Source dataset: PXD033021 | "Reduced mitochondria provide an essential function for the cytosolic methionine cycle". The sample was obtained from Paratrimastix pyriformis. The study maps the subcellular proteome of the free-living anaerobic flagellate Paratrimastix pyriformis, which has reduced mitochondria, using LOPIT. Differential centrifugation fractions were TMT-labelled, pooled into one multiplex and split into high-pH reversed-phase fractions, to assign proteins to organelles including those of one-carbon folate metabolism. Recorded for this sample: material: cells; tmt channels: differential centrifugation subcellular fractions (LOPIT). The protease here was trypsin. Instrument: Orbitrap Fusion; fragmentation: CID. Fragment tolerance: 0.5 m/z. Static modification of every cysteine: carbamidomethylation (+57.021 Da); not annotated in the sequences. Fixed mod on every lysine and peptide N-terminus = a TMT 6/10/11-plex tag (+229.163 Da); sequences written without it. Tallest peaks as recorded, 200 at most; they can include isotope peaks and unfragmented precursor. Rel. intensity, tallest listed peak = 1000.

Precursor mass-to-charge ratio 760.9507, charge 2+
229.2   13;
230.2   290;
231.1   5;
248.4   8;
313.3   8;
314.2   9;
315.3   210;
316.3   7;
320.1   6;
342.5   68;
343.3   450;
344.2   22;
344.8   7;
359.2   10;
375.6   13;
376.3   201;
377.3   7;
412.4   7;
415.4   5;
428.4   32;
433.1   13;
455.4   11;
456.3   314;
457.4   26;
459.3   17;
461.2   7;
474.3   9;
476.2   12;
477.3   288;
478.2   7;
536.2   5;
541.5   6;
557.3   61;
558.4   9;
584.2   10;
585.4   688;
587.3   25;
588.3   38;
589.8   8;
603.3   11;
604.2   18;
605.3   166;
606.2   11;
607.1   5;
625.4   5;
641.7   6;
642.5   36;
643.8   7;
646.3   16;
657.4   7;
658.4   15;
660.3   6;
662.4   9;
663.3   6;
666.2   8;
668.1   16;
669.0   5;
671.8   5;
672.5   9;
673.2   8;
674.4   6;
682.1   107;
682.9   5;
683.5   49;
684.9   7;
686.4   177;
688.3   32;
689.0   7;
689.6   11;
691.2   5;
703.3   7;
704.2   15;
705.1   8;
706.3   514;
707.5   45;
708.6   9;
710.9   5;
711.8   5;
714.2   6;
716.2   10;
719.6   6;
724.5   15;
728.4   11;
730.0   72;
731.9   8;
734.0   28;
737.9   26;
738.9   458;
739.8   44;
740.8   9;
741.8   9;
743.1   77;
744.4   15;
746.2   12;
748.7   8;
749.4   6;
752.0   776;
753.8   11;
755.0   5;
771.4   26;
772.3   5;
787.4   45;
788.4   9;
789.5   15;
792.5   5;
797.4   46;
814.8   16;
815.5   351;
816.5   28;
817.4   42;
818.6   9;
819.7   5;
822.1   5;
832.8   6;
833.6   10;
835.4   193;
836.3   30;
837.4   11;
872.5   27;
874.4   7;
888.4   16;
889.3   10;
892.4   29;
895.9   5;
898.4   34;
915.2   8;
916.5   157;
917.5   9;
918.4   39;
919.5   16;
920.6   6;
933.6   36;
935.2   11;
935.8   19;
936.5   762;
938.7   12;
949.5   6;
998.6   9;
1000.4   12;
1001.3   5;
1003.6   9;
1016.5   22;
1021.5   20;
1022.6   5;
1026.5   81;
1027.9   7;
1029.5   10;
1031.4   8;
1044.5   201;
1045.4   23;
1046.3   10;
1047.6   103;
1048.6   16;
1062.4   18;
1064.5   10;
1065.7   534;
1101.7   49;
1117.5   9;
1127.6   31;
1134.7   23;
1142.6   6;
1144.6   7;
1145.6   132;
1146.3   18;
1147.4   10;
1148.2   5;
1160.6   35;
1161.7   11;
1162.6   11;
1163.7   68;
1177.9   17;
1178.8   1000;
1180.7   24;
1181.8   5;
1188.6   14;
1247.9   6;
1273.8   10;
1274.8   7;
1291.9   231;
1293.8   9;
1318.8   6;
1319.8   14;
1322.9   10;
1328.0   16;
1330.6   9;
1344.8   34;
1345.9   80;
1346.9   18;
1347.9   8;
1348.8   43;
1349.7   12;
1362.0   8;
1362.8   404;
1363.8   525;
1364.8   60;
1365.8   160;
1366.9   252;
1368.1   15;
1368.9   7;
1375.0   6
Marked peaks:
315.3,a1
343.3,b1
376.3,y1
377.3,y1 13C
428.4,a2
456.3,b2
457.4,b2 13C
477.3,y2
478.2,y2 13C
557.3,a3
585.4,b3
587.3,y3-H2O
588.3,y3-NH3
605.3,y3
606.2,y3 13C
686.4,b4
706.3,y4
707.5,y4 13C
752.0,parent-H2O++
797.4,b5-H2O
815.5,b5
816.5,b5 13C
817.4,y5-H2O
818.6,y5-H2O 13C
835.4,y5
836.3,y5 13C
898.4,b6-H2O
916.5,b6
917.5,b6 13C
918.4,y6-H2O
919.5,y6-H2O 13C
936.5,y6
1026.5,b7-H2O
1044.5,b7
1045.4,b7 13C
1047.6,y7-H2O
1048.6,y7-H2O 13C
1065.7,y7
1127.6,b8-H2O
1145.6,b8
1160.6,y8-H2O
1161.7,y8-H2O 13C
1178.8,y8
Peptide matches: {"ILETETQTK": 0.99}
Molecular formula: C61[13C]8H119N13[15N]2O22; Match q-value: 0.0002; Protein match: Ras-related protein Rab (PAPYR_3083, A0ABQ8UNR5); Organism: Paratrimastix pyriformis; Observed mass: 1519.887 Da; Residues the ladder does not order: none